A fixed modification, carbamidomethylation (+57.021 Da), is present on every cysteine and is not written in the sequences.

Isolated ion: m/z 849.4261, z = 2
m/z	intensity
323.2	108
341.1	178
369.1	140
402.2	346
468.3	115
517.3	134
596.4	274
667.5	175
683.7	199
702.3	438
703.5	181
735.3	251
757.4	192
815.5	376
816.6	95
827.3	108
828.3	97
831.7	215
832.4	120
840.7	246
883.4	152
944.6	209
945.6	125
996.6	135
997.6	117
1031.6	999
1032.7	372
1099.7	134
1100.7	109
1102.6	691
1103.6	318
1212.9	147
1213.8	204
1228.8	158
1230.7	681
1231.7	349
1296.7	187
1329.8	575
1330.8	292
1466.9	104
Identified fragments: 402.2 y4, 517.3 y5, 702.3 y7, 815.5 y8, 944.6 y9, 1031.6 y10, 1102.6 y11, 1230.7 y12, 1329.8 y13, 369.1 b4, 468.3 b5, 596.4 b6, 667.5 b7, 883.4 b9, 996.6 b10, 1296.7 b13, 1466.9 b15, 840.7 prec-H2O++, 703.5 y7 M+1, 816.6 y8 M+1, 945.6 y9 M+1, 1032.7 y10 M+1, 1103.6 y11 M+1, 1231.7 y12 M+1, 1330.8 y13 M+1
Proposed peptide: PDGVVQASEINADGIGR, probability 99%
Modified residues: none; Molecular formula: C70H116N22O27; Calculated mass: 1696.8380 Da; Mass error: -0.2 ppm; Intensity explained: 77%; Bonds covered: 10 of 16; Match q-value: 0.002; Source protein: Alkyl hydroperoxide reductase C (ahpC, P0A0B5); Species: Staphylococcus aureus; Specificity: one end was not made by the enzyme; Residues the ladder does not order: P1-V4, N11-A12, G14-I15, G16-R17

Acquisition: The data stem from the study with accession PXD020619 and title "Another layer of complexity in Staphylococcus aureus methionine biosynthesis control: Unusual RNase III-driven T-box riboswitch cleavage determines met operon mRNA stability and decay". The sample analysed here came from Staphylococcus aureus subsp. aureus str. Newman. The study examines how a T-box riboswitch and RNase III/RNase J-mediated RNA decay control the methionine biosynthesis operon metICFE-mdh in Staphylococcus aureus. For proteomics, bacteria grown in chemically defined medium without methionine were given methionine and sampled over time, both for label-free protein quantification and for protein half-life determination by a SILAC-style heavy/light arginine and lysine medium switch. Sample details: strain: Newman; material: cells; medium: chemically defined medium without methionine; treatment: methionine addition after methionine deprivation; dose: 10 mM methionine. The sample was digested using trypsin. Low-resolution MS/MS; allow 0.5 m/z on fragment masses.